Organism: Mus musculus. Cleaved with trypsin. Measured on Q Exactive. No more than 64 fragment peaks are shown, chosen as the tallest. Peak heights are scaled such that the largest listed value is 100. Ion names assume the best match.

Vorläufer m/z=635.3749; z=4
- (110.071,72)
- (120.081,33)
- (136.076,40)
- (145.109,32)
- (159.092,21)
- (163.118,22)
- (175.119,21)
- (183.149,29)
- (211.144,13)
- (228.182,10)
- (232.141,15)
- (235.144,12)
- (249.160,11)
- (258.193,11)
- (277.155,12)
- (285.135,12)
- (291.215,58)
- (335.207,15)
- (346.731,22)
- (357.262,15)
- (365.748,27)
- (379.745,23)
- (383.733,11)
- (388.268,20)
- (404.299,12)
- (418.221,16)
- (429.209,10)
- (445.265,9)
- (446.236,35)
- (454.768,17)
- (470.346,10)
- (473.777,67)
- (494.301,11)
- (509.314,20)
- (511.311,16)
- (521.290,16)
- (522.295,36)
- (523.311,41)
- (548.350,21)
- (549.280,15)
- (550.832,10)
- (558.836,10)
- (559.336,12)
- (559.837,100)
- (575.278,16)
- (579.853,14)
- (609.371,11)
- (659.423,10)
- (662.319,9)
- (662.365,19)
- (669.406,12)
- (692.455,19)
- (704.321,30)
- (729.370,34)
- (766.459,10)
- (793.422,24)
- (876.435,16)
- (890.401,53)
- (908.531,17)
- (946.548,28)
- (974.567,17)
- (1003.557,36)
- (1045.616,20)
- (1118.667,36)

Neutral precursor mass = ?
2537.470 Da, found by subtracting 1.00728 from the m/z and multiplying the difference by 4.

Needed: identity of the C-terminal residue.
Lysine, i.e. K.

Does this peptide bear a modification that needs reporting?
Yes, namely an iTRAQ 4-plex tag on the N-terminus, an iTRAQ 4-plex tag on K2, an iTRAQ 4-plex tag on K15 and an iTRAQ 4-plex tag on K17.

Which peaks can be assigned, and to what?
Y immonium 136.076 | tag ion 145.109 | y1 291.215 | y3++ 346.731 | b4++ 379.745 | b5++ 445.265 | y5++ 454.768 | b6++ 473.777 | y6++ 511.311 | b7++ 523.311 | b2 548.350 | y7-H2O++ 550.832 | y7++ 559.837 | b8++ 579.853 | y8++ 609.371 | y3 692.455 | y5 908.531 | b6 946.548 | b7 1045.616 | y7 1118.667

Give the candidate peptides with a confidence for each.
(itraq4)-MK(itraq4)PLMGVIYVPLTDK(itraq4)EK(itraq4), 0.99